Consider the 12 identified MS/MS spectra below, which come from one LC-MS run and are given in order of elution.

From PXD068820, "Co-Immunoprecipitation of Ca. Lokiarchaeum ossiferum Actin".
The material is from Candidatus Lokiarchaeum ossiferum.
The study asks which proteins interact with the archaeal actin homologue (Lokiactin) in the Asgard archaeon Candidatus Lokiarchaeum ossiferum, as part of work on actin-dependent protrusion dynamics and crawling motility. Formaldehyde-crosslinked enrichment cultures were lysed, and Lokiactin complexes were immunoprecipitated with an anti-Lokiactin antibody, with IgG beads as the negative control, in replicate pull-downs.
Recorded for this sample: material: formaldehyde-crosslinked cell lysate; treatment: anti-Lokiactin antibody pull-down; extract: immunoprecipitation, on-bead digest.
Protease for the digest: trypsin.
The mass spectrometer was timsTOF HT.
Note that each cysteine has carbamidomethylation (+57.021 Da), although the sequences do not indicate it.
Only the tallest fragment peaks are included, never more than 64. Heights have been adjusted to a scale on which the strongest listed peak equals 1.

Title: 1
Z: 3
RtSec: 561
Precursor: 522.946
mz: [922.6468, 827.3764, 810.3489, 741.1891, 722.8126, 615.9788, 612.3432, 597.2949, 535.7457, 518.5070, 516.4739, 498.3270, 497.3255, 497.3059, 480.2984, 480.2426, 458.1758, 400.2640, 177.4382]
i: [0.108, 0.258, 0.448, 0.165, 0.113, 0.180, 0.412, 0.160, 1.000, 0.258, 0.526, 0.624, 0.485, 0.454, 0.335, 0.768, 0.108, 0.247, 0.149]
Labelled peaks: 400.2640 y3, 612.3432 y5, 480.2426 y12+++, 597.2949 b5, 827.3764 b7, 810.3489 b7-NH3
Best match: KPQENTEKDPPKR
Estimated confidence: 90%

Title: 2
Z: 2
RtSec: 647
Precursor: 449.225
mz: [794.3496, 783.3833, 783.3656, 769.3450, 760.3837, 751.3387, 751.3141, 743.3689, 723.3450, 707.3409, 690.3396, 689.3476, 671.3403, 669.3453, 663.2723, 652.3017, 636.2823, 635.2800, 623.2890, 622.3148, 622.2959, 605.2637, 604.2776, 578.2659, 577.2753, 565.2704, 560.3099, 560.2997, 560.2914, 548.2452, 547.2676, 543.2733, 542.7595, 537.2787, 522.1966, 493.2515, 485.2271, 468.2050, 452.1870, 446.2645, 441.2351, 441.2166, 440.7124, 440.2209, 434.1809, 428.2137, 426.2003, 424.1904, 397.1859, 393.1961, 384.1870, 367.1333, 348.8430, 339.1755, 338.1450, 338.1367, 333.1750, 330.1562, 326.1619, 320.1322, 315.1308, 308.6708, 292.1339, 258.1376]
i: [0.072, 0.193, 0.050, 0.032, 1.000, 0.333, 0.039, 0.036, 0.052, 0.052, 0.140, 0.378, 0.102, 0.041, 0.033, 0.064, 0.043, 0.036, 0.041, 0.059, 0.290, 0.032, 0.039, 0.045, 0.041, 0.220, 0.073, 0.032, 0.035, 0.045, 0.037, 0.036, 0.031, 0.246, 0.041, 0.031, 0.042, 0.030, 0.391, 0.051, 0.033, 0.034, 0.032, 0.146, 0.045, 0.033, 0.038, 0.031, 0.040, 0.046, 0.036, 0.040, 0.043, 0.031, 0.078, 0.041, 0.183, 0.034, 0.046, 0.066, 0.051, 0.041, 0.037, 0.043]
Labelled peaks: 333.1750 y3, 446.2645 y4, 560.2997 y5, 689.3476 y6, 760.3837 y7, 338.1450 b3, 452.1870 b4, 565.2704 b5, 622.2959 b6, 751.3387 b7, 543.2733 y5-NH3, 671.3403 y6-H2O, 743.3689 y7-NH3, 320.1322 b3-H2O, 434.1809 b4-H2O, 547.2676 b5-H2O, 548.2452 b5-NH3, 604.2776 b6-H2O, 605.2637 b6-NH3, 424.1904 a4, 537.2787 a5, 723.3450 a7, 440.2209 prec-H2O++, 440.7124 prec-NH3++, 315.1308 internal-AEN, 428.2137 internal-AENL, 441.2166 prec-NH3++ M+1
Best match: HAENLGEK
Estimated confidence: 99%

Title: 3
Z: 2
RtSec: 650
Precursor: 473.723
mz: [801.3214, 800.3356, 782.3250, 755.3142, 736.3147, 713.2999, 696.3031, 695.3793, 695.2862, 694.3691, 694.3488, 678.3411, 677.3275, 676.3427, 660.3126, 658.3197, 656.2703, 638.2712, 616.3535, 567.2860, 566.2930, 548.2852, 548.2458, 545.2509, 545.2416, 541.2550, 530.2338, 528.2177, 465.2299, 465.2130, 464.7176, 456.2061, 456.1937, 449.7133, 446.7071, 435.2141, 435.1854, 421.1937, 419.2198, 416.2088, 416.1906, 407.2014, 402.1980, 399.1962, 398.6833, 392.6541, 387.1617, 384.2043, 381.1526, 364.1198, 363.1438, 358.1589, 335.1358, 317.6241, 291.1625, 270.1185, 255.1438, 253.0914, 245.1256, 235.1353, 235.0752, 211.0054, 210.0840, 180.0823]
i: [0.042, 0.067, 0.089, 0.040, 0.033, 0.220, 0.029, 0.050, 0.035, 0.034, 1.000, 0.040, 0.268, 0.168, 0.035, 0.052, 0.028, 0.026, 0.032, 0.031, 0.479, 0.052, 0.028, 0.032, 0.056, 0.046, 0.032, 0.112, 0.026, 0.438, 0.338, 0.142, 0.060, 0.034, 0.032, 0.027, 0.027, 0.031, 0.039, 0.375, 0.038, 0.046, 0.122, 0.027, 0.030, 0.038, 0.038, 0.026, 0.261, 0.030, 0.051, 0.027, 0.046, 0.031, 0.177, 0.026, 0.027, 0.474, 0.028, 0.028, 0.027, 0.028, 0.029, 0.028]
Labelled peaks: 291.1625 y3, 419.2198 y4, 566.2930 y5, 694.3488 y6, 416.2088 y7++, 253.0914 b2, 381.1526 b3, 528.2177 b4, 656.2703 b5, 713.2999 b6, 800.3356 b7, 402.1980 y4-NH3, 548.2852 y5-H2O, 676.3427 y6-H2O, 677.3275 y6-NH3, 407.2014 y7-H2O++, 363.1438 b3-H2O, 364.1198 b3-NH3, 638.2712 b5-H2O, 695.2862 b6-H2O, 782.3250 b7-H2O, 464.7176 prec-H2O++, 465.2130 prec-NH3++
Best match: DHQFQGSK
Estimated confidence: 99%

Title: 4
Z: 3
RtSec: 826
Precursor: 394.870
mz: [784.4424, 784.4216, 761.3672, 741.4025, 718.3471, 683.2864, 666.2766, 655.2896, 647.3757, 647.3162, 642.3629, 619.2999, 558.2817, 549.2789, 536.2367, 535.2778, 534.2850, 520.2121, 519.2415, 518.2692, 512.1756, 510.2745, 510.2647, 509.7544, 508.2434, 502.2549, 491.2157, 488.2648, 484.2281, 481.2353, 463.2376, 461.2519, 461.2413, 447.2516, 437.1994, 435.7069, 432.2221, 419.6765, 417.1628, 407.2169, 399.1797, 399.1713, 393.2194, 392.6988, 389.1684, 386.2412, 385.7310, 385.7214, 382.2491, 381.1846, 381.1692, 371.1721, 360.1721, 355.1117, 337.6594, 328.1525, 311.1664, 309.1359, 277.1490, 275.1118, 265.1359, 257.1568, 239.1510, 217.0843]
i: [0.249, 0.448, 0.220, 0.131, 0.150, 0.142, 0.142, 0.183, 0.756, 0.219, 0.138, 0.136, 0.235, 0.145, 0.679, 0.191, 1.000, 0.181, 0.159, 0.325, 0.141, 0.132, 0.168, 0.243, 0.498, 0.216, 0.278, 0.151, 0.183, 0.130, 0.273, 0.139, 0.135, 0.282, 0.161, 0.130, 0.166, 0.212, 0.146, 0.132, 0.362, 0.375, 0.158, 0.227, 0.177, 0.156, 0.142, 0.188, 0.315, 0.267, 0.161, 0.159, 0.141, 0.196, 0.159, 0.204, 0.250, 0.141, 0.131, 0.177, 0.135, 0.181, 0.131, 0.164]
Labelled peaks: 447.2516 y4, 534.2850 y5, 647.3757 y6, 784.4216 y7, 461.2519 y8++, 518.2692 y9++, 399.1797 b3, 536.2367 b4, 381.1692 b3-H2O, 718.3471 b6-H2O, 360.1721 b6-NH3++, 509.7544 b9-H2O++, 508.2434 a4, 389.1684 internal-NHH, 502.2549 internal-NHHI
Best match: FNHHISTAQK
Estimated confidence: 99%

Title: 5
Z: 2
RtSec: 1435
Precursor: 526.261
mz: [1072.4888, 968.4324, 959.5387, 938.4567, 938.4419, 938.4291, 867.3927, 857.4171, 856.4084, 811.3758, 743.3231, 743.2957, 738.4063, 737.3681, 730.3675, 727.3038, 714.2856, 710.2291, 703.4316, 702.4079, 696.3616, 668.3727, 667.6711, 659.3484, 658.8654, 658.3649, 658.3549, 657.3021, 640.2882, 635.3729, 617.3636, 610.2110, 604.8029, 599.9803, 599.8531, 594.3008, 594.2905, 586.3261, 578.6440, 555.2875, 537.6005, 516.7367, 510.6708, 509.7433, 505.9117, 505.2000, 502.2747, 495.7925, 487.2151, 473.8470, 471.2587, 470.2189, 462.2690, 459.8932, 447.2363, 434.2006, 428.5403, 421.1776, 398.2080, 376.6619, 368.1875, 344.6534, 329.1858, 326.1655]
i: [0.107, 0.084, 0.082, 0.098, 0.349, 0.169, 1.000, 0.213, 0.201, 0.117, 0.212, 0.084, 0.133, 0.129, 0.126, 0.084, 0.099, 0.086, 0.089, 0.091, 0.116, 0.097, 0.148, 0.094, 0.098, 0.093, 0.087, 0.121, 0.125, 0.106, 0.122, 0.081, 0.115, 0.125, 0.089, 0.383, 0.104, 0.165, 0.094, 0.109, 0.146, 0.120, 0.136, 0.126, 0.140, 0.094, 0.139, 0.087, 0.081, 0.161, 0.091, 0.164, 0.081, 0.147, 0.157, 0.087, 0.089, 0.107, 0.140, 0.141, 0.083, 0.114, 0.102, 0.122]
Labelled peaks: 447.2363 y4, 594.3008 y5, 867.3927 y8, 434.2006 y8++, 938.4291 y9, 329.1858 b4
Best match: IAGSEFSANR
Estimated confidence: 99%

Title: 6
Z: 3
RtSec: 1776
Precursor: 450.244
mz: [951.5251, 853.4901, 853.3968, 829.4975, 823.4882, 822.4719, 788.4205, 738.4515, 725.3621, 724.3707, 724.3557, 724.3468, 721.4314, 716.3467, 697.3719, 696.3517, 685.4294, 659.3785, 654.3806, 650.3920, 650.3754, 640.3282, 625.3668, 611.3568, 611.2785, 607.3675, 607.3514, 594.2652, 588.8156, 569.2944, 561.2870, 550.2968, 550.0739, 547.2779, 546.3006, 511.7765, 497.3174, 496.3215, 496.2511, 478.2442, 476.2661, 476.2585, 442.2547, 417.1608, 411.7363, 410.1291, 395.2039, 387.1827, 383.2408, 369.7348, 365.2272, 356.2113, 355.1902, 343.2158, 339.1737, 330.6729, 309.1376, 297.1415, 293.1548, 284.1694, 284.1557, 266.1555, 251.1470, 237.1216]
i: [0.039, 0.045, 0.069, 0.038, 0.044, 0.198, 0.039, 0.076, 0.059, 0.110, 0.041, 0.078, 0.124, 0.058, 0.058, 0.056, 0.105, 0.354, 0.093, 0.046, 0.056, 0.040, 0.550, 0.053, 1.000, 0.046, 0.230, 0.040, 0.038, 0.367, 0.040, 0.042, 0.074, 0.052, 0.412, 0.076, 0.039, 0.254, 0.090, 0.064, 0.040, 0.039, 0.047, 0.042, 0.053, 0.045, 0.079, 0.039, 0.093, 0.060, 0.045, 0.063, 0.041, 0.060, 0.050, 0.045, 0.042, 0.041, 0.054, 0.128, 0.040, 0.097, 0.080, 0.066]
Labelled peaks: 284.1694 y2, 383.2408 y3, 496.3215 y4, 625.3668 y5, 738.4515 y6, 369.7348 y6++, 853.4901 y7, 251.1470 b2, 395.2039 b4, 496.2511 b5, 611.2785 b6, 724.3557 b7, 853.3968 b8, 365.2272 y3-H2O, 607.3514 y5-H2O, 721.4314 y6-NH3, 478.2442 b5-H2O, 297.1415 b6-H2O++
Best match: HISGTDLELVHK
Estimated confidence: 99%

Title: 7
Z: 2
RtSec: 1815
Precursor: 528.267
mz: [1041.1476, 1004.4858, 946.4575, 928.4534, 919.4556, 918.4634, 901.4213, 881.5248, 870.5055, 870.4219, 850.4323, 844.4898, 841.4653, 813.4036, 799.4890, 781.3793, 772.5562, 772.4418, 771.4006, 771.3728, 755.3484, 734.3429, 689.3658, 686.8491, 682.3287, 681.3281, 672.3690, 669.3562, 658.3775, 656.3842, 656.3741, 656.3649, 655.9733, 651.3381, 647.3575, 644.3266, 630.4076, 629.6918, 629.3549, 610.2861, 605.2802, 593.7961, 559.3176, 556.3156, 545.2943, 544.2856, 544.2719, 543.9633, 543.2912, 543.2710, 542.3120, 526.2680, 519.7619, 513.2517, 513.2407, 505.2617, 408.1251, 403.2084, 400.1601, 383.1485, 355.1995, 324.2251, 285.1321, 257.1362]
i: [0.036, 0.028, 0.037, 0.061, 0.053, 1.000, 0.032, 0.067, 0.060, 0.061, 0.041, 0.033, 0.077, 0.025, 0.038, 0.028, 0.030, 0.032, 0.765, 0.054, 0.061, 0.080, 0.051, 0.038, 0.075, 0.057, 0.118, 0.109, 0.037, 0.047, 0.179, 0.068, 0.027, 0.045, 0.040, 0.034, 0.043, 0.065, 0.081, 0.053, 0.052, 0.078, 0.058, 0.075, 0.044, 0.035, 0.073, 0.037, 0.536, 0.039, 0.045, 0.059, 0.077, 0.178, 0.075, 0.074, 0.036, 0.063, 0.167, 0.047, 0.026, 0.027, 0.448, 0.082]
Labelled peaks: 543.2912 y5, 656.3741 y6, 771.4006 y7, 918.4634 y8, 285.1321 b2, 400.1601 b3, 513.2407 b4, 681.3281 b6, 526.2680 y5-NH3, 257.1362 a2, 519.7619 prec-NH3++
Best match: HFDLPAAER
Estimated confidence: 99%

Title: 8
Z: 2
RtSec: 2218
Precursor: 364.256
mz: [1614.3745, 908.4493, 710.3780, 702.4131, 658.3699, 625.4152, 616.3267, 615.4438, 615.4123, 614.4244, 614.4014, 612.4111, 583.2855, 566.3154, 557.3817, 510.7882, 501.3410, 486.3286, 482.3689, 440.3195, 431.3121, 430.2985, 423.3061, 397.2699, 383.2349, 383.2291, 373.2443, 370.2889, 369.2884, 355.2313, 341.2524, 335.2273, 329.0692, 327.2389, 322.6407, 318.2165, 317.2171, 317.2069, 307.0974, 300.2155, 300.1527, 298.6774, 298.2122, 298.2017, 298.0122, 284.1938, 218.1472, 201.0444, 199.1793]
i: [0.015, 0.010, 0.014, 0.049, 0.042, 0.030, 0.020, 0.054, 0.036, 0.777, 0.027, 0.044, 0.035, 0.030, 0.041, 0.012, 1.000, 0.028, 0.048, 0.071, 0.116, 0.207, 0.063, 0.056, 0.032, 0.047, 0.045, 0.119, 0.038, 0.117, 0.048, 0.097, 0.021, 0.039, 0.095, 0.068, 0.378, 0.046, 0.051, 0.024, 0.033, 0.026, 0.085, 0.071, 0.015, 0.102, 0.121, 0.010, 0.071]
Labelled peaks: 218.1472 y2, 317.2171 y3, 430.2985 y4, 501.3410 y5, 614.4244 y6, 298.2122 b3, 199.1793 a2, 284.1938 internal-ALV, 355.2313 internal-ALVA
Best match: LLALVAK
Estimated confidence: 99%

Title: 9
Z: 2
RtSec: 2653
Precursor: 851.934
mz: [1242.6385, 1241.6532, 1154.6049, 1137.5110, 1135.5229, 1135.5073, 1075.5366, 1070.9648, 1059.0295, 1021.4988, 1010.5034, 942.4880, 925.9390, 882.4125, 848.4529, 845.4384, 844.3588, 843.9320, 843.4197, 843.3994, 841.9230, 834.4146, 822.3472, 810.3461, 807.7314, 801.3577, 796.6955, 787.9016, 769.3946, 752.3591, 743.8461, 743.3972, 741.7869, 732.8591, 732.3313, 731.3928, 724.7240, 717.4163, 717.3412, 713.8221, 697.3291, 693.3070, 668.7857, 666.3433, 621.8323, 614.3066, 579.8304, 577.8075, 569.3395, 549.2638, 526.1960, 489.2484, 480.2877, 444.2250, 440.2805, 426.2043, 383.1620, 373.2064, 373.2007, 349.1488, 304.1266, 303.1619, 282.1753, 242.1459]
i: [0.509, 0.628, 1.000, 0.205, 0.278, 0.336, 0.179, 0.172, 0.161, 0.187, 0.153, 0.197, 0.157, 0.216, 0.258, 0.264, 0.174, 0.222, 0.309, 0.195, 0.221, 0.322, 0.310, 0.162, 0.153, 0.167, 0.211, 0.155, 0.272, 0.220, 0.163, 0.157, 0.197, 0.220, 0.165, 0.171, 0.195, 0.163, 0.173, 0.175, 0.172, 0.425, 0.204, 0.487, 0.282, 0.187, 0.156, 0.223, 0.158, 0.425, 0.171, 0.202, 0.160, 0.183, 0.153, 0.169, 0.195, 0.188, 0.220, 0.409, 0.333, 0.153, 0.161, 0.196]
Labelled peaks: 373.2064 y3, 717.3412 y6, 1154.6049 y11, 577.8075 y11++, 1241.6532 y12, 349.1488 b3, 549.2638 b5, 769.3946 y15-H2O++, 444.2250 b4-H2O, 843.4197 prec-NH3++
Best match: FNSISPGGILESQPEK
Estimated confidence: 90%

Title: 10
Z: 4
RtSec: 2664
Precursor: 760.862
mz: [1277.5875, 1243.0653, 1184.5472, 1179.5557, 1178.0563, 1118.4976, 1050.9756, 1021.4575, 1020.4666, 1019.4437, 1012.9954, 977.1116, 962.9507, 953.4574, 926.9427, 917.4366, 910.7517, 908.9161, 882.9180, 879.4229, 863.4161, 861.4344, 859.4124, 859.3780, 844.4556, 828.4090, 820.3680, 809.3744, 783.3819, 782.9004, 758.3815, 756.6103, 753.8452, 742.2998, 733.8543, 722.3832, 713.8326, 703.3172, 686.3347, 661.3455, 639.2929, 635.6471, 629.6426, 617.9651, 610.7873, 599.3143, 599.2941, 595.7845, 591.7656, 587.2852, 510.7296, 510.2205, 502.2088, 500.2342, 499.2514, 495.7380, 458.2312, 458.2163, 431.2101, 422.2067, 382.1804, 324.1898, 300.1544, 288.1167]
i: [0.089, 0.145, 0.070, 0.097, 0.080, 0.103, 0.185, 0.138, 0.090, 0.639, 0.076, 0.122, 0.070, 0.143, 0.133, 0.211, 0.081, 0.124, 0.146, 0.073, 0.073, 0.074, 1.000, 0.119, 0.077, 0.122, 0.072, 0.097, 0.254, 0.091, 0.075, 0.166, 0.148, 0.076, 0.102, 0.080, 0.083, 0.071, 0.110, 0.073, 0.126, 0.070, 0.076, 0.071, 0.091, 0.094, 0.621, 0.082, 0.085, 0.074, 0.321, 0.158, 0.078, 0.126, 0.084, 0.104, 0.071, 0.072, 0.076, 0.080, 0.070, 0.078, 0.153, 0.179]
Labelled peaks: 599.2941 y5, 300.1544 y5++, 859.4124 y7, 1019.4437 y8, 510.2205 y8++, 1118.4976 y9, 703.3172 y12++, 1178.0563 y22++, 458.2312 b5, 686.3347 b7, 828.4090 b9, 882.9180 b18++, 917.4366 b19-H2O++, 953.4574 b20-NH3++, 756.6103 prec-NH3++++, 288.1167 internal-SAE
Best match: LGSAEVEAAINSHDAVAESAVCPYPHSMK
Estimated confidence: 90%

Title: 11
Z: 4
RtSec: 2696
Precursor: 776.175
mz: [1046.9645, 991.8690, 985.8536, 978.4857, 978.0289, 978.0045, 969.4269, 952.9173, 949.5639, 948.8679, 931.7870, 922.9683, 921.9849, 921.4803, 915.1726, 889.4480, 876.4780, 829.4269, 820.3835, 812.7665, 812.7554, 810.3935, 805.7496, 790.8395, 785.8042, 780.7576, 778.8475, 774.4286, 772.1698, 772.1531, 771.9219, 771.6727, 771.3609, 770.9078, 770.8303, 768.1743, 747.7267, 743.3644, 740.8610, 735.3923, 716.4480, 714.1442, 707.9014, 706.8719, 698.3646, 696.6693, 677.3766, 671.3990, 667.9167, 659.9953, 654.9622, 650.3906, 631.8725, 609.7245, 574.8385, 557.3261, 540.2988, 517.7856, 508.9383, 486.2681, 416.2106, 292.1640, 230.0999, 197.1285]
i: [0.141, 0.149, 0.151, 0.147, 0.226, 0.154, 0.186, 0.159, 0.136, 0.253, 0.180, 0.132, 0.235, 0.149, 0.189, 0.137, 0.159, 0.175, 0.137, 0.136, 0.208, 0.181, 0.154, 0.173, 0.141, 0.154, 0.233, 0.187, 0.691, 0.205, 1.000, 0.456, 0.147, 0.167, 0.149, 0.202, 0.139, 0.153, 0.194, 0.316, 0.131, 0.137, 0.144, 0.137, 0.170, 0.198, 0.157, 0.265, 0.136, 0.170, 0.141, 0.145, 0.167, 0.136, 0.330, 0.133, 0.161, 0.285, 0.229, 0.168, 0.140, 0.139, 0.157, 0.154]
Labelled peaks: 650.3906 y6, 770.9078 y14++, 921.4803 y17++, 978.0289 y18++, 774.4286 y22+++, 948.8679 y27+++, 991.8690 y28+++, 517.7856 b10++, 985.8536 b28+++, 671.3990 b13-H2O++, 771.6727 prec-H2O++++, 771.9219 prec-NH3++++, 772.1698 prec-NH3++++ M+1, 921.9849 y17++ M+1
Best match: QEIGKPQPGVLLVSDDRPSANHLVGLYAK
Estimated confidence: 90%

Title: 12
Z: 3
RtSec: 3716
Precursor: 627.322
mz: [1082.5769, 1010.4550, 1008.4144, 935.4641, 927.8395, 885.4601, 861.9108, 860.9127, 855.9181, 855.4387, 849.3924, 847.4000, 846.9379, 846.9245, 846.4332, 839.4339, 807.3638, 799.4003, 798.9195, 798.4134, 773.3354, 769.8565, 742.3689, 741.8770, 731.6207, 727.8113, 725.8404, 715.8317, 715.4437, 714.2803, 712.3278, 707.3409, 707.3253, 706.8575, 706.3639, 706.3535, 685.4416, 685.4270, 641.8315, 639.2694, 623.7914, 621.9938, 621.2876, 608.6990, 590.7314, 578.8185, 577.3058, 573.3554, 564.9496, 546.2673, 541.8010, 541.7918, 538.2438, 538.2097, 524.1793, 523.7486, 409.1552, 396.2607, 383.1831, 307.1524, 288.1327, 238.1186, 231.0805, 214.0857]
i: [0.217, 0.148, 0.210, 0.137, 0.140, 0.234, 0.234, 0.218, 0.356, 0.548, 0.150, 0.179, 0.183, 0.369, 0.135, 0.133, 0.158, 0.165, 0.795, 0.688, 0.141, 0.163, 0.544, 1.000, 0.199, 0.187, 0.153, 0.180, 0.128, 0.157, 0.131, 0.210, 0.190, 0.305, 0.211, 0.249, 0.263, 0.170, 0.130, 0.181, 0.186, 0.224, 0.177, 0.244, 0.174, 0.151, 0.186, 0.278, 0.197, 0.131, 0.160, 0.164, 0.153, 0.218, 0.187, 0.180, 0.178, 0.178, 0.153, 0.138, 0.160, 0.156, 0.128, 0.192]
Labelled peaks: 685.4416 y6, 1082.5769 y9, 541.7918 y9++, 577.3058 y10++, 641.8315 y11++, 706.3535 y12++, 741.8770 y13++, 855.4387 y15++, 798.4134 b8, 935.4641 b9, 846.4332 y15-H2O++, 846.9245 y15-NH3++, 523.7486 b10-H2O++, 706.8575 y12++ M+1, 846.9379 y15-H2O++ M+1
Best match: GINLAEEAHEMLVQIGR
Estimated confidence: 99%